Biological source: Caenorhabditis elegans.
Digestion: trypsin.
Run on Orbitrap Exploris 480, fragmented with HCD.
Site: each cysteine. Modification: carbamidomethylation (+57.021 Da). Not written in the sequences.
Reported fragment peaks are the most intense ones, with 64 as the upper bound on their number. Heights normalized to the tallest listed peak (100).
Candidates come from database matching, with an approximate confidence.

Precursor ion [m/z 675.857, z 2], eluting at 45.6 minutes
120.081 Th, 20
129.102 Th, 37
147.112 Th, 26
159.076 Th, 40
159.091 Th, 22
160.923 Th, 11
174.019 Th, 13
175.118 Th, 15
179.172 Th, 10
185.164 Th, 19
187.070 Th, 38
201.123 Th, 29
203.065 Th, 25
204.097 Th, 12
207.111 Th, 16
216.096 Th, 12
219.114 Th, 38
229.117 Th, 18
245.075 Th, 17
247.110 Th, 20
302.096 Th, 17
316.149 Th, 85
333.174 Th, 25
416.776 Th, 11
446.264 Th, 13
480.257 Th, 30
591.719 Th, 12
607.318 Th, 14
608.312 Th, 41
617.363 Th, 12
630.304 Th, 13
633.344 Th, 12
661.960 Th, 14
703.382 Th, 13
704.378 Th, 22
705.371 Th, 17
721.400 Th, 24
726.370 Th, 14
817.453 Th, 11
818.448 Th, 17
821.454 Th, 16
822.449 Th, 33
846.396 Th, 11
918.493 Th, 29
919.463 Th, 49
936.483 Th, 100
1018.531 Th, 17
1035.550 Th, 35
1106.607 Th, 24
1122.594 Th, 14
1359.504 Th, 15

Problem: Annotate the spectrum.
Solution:
175.118	y1
480.257	y4
608.312	y5
721.400	y6
822.449	y7
936.483	y8
1035.550	y9
203.065	b2
316.149	b3
630.304	b6
703.382	y6-H2O
704.378	y6-NH3
919.463	y8-NH3
1018.531	y9-NH3
726.370	b7-NH3
159.076	internal-GT
201.123	internal-DL-CO
216.096	internal-NT
229.117	internal-DL
120.081	Imm-F

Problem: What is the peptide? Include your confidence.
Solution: SDLVNTLQGTFR
Est. probability: 99%

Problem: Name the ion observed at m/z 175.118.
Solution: m/z 175.118 = y1; the last residue (R), charge 1+.

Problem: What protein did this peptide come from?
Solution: Condensin-2 complex subunit hcp-6 (hcp-6, Q95Y84), residues 850 to 861.

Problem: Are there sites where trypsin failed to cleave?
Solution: No.